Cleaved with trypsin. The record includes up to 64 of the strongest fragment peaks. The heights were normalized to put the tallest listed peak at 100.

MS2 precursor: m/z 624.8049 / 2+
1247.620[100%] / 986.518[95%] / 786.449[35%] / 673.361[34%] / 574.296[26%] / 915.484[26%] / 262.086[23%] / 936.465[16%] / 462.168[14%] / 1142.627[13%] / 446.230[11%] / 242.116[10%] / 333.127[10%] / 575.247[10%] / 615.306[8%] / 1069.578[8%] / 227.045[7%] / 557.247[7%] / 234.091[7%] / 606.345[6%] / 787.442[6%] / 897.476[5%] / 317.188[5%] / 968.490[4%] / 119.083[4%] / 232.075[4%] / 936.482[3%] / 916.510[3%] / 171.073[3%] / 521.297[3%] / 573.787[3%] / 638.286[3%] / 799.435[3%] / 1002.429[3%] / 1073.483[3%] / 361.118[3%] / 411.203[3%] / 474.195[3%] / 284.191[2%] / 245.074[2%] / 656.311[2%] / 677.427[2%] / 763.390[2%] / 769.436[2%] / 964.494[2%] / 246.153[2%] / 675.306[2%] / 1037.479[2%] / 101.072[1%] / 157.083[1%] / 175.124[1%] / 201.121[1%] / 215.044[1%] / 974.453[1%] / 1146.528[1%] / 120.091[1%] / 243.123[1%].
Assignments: y1 175.124, y2 246.153, y3 317.188, y4 446.230, y5 574.296, y6 673.361, y7 786.449, y8 915.484, y9 986.518, y10 1146.528, y10++ 573.787, b2 262.086, b3 333.127, b4 462.168, b5 575.247, b9 1002.429, b10 1073.483, y7-NH3 769.436, y8-H2O 897.476, y9-H2O 968.490, b5-H2O 557.247, b6-H2O 656.311, a2 234.091, a9 974.453, prec-H2O++ 615.306, internal-C(cam)A 232.075, internal-C(cam)AE 361.118, internal-C(cam)AEL 474.195, imm. Q 101.072, y7 isotope 787.442
Shortlist:
#1 TC(cam)AELVQEAAR as its M+1 isotope - highly likely, 90%
#2 DM(ox)AQIAPM(ox)LAR - less likely, 5%
The fragments do not clearly separate these candidates.
Modified residues: carbamidomethylation on C2; Molecular formula: C50H86N16O19S; Share of listed intensity explained: 63%; Cleavages seen: 10 of 10; Neutral mass: 1247.595 Da (M+1 peak); Stretches of unproven order: none